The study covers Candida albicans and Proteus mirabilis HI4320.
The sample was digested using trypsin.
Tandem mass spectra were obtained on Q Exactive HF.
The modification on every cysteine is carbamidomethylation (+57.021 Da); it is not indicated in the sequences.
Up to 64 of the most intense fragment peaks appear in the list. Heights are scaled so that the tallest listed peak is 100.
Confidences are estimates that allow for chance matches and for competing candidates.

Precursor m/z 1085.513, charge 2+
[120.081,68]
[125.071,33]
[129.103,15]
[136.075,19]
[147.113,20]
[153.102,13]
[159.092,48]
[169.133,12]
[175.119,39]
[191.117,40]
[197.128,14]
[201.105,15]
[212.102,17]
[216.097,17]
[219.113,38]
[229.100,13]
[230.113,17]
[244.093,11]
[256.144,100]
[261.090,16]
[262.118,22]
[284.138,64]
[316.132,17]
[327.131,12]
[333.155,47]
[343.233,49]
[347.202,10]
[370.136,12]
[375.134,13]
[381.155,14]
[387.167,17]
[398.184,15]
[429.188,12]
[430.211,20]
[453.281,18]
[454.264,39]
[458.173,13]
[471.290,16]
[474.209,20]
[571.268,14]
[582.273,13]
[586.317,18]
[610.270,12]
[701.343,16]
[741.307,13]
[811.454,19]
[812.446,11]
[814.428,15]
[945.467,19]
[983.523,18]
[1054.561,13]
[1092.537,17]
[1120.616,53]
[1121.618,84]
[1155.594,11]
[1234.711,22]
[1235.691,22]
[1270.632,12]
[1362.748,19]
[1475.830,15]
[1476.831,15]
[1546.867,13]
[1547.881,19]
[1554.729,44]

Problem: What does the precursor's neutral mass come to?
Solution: Neutral mass: 2169.011 Da; formula: (m/z − 1.00728) × 2.

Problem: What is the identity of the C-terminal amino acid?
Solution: Lysine (K).

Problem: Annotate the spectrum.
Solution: y1 = 147.113, y3 = 343.233, y4 = 471.290, y5 = 586.317, y6 = 701.343, y7 = 814.428, y8 = 945.467, y9 = 1092.537, y13 = 1554.729, b2 = 219.113, b3 = 333.155, b4 = 430.211, y1-H2O = 129.103, y4-H2O = 453.281, y4-NH3 = 454.264, b3-NH3 = 316.132, a2 = 191.117, int. NPW = 398.184, int. PMSFF = 610.270, int. PMSFFM = 741.307, F immonium = 120.081, W immonium = 159.092

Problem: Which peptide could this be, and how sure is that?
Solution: AFNPWPMSFFMLDDQPVK - high